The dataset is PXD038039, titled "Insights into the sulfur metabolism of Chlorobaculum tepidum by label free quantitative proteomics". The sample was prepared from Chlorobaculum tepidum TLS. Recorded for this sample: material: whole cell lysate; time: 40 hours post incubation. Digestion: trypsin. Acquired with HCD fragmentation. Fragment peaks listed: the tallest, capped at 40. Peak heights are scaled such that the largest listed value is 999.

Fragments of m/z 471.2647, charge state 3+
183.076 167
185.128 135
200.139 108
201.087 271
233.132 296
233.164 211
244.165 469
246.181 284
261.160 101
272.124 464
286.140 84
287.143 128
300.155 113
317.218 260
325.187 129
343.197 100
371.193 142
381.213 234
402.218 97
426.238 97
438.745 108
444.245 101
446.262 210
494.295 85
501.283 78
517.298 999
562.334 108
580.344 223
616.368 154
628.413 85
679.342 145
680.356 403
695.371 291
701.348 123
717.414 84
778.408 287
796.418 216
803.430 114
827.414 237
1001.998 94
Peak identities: no assignments
Likeliest peptide: none found
Measured neutral mass: 1410.772 Da